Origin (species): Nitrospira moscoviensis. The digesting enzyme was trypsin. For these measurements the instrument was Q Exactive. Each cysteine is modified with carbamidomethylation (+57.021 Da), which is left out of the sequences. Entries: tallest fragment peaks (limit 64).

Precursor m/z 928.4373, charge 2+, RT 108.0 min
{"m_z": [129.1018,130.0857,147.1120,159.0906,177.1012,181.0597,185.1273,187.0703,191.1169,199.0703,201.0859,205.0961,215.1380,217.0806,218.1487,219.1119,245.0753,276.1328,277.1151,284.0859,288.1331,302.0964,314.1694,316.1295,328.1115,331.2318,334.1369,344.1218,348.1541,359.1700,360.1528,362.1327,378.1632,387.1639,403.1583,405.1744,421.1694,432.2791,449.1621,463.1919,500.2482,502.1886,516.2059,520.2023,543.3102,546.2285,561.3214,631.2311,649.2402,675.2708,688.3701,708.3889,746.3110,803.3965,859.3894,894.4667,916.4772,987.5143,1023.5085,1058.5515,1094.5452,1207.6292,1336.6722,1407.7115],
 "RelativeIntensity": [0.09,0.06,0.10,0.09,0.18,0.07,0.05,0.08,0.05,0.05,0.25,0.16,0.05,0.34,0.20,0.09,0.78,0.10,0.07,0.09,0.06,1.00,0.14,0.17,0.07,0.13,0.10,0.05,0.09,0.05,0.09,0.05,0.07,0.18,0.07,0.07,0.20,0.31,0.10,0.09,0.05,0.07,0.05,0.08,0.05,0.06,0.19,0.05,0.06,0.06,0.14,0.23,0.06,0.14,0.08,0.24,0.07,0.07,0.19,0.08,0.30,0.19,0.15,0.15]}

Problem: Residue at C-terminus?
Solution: Lysine, symbol K.

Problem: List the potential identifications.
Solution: DEGFAELAEWFETLAK [very strong, 99%]

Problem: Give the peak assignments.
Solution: 302.0964 b3; 245.0753 b2; 217.0806 a2; 432.2791 y4; 1094.5452 y9; 201.0859 int(AE); 894.4667 y7; 708.3889 y6; 421.1694 a4; 218.1487 y2; 1207.6292 y10; 1023.5085 y8; 561.3214 y5; 177.1012 int(GF-CO); 387.1639 int(AEW); 316.1295 int(EW); 205.0961 int(GF); 1407.7115 y12; 1336.6722 y11; 314.1694 int(AEL); 331.2318 y3; 147.1120 y1; 276.1328 int(GFA); 449.1621 b4; 334.1369 int(EGF); 463.1919 int(EWF); 159.0906 imm. W; 348.1541 int(FAE); 360.1528 int(FET-H2O); 219.1119 int(FA); 129.1018 y1-H2O; 284.0859 b3-H2O; 520.2023 b5; 187.0703 int(EG); 405.1744 int(EGFA); 502.1886 b5-H2O; 277.1151 int(FE); 378.1632 int(FET); 130.0857 y1-NH3; 288.1331 int(EW-CO); 649.2402 b6; 215.1380 int(TL); 631.2311 b6-H2O; 500.2482 int(LAEW); 191.1169 int(FA-CO); 543.3102 y5-H2O; 185.1273 int(LA)

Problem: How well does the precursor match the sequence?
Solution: With a calculated m/z of 928.4411, the error comes to -4.1 ppm.

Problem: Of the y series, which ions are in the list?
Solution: y1, y2, y3, y4, y5, y6, y7, y8, y9, y10, y11 and y12.